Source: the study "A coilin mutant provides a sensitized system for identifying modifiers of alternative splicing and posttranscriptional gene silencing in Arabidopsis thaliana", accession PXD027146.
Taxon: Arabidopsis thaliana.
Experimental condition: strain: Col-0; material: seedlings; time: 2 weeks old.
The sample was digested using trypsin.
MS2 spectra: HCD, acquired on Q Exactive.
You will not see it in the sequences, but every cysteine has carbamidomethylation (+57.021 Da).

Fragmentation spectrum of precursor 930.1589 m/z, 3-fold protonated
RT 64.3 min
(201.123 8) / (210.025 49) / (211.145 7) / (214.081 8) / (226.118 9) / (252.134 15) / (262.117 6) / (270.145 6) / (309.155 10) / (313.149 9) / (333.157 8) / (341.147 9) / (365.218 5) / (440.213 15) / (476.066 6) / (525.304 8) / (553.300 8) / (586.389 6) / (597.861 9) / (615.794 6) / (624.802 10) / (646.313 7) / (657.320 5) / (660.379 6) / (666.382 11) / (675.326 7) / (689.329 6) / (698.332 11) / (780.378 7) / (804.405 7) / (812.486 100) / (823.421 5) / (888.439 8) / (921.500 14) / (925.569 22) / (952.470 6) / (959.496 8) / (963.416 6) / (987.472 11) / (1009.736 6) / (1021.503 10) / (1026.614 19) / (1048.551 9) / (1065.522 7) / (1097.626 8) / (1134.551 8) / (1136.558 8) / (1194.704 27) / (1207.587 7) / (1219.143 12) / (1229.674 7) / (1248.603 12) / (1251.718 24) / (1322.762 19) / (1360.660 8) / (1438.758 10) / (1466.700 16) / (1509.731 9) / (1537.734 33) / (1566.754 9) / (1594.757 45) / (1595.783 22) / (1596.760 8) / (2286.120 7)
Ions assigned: 586.389 -> y5, 812.486 -> y7, 925.569 -> y8, 1026.614 -> y9, 1194.704 -> y11, 597.861 -> y11^2+, 1251.718 -> y12, 1322.762 -> y13, 1229.674 -> y23^2+, 987.472 -> b10, 1134.551 -> b11, 1248.603 -> b12, 624.802 -> b12^2+, 698.332 -> b13^2+, 1466.700 -> b14, 1537.734 -> b15, 1594.757 -> b16, 214.081 -> b3-H2O, 313.149 -> b4-H2O, 615.794 -> b12-H2O^2+, 689.329 -> b13-H2O^2+, 1509.731 -> a15, 1566.754 -> a16, 211.145 -> internal LP, 226.118 -> internal AGP, 252.134 -> internal PAT-H2O, 262.117 -> internal FN, 270.145 -> internal PAT, 333.157 -> internal NFA, 341.147 -> internal PEN, 440.213 -> internal PENV, 553.300 -> internal PENVL, 666.382 -> internal PENVLL
Candidate: SGSVGSQERVFNFAAGPATLPENVLLK [strong, 90%]
Molecular formula: C124H198N34O39
Calculated mass: 2787.4555 Da
Share of listed intensity explained: 64%
Backbone bonds with an ion: 12 of 26
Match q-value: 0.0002